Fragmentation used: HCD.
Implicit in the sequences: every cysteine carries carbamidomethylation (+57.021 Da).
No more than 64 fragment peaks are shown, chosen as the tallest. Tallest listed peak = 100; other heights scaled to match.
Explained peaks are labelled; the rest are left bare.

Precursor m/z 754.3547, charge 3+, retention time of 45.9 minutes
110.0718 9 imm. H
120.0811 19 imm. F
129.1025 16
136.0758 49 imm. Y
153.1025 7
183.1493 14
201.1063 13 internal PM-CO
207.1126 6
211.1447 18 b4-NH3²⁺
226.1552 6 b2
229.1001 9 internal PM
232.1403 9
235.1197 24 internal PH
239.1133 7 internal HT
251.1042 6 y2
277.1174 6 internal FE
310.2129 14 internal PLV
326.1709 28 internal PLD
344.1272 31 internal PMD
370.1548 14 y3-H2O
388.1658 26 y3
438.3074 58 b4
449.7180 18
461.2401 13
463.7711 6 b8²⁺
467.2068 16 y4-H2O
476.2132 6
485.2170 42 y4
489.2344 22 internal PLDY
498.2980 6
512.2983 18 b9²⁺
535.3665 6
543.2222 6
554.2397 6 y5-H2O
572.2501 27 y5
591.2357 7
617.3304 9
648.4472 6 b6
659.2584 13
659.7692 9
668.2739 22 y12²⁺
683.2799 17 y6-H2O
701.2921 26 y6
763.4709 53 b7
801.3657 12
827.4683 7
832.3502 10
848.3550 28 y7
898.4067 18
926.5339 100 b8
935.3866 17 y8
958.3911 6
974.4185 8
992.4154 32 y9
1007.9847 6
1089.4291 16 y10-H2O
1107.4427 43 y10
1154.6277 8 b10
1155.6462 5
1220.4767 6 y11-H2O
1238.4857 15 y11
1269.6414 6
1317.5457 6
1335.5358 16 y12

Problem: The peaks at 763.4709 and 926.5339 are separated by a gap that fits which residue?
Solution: The gap comes to 163.0630. The residue that fits is tyrosine (Y), residue mass 163.0633.

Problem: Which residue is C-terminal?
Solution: Methionine, written M.

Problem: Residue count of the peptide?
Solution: Number of residues: 20.

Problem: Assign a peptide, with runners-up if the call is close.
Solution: KPLVPLDYPMDGSFESPHTM [firm]

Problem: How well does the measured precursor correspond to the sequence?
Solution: The theoretical value, m/z 754.3588, yields a relative error of -5.4 ppm.

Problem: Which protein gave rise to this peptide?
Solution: Cyclin-A2 (CCNA2, P20248), residues 139 to 158.

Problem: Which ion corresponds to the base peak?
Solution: You are looking at b8 at m/z 926.5339, which corresponds to the first 8 residues (KPLVPLDY), charge 1+.

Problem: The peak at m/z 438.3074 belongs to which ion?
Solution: The peak at m/z 438.3074 is assigned to b4, which represents the first 4 residues (KPLV), charge 1+.